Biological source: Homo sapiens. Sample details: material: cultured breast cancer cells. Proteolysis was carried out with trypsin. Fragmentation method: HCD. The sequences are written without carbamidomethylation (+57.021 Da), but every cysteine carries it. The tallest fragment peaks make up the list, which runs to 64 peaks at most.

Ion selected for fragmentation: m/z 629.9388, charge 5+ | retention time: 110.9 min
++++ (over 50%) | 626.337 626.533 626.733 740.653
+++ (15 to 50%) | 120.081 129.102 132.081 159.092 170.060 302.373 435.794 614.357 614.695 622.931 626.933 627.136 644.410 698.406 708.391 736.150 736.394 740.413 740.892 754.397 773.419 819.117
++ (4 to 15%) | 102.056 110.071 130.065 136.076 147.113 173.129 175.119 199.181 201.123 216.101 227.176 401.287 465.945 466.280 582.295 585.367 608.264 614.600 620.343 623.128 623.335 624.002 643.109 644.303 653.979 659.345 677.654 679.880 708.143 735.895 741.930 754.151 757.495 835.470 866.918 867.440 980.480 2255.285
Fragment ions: y1 +R = 175.119 | y3 +LL = 401.287 | y5 +DK = 644.410 | y6 +L = 757.495 | y7^2+ +L = 435.794 | y10^2+ +ALD = 585.367 | y12^2+ +PE = 698.406 | y12^3+ = 465.945 | y13^2+ +S = 741.930 | y21^3+ = 819.117 | b14-NH3^2+ = 866.918 | prec-NH3^5+ = 626.337 | immonium E = 102.056 | immonium H = 110.071 | immonium F = 120.081 | immonium W = 159.092 | y12^3+ isotope = 466.280 | prec-NH3^5+ isotope = 626.533 | prec-NH3^5+ 2nd isotope = 626.733 | prec-NH3^5+ 3rd isotope = 626.933
Possible sequences:
1. WENFIHSENRHLVSPEALDLLDKLLR isolated at M+1 [0.90]
Calculated monoisotopic mass: 3143.6516 Da
Protein: Casein kinase II subunit alpha' (CSNK2A2, P19784)
Position in protein: 282-307
Species: Homo sapiens
Measured neutral mass: 3144.658 Da (M+1 peak)